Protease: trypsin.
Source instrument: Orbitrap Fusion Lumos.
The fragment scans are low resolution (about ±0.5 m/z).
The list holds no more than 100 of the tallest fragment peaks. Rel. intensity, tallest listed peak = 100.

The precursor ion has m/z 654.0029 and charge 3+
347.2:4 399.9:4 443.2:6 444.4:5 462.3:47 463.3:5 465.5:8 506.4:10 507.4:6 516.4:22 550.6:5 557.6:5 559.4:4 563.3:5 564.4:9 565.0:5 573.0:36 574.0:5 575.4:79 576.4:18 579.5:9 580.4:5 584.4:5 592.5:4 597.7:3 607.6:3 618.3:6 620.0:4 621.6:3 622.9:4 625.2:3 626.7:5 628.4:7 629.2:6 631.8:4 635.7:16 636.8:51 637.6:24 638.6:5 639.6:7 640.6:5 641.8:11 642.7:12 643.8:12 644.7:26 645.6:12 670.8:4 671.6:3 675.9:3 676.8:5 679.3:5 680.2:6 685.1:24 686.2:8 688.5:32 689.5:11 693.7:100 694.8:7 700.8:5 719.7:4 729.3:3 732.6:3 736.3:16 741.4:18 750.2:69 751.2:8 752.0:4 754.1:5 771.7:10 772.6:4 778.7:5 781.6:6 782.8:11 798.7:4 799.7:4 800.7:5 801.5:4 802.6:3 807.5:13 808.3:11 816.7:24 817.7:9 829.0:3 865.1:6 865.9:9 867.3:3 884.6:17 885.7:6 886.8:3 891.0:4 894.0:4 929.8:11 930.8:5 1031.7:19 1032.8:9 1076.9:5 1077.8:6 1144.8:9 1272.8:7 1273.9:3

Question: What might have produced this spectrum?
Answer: AHSDVFNIFLQILDDGR, 0.99

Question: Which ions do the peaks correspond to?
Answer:
347.2,y3
462.3,y4
463.3,y4 isotope
465.5,y8(2+)
516.4,b9(2+)
573.0,b10(2+)
575.4,y5
576.4,y5 isotope
636.8,b11(2+)
688.5,y6
689.5,y6 isotope
693.7,b12(2+)
750.2,b13(2+)
771.7,b7
772.6,b7 isotope
807.5,b14(2+)
816.7,y7
817.7,y7 isotope
865.1,b15(2+)
884.6,b8
885.7,b8 isotope
929.8,y8
930.8,y8 isotope
1031.7,b9
1032.8,b9 isotope
1144.8,b10
1272.8,b11
1273.9,b11 isotope

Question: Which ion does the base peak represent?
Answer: m/z 693.7 is identified as b12(2+), representing the first 12 residues (AHSDVFNIFLQI), charge 2+.

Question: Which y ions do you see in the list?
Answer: y3, y4, y5, y6, y7 and y8.

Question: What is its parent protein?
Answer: Clp R domain-containing protein (SELMODRAFT_174539, D8RV14), residues 678 to 694 (shared; other genes: 1).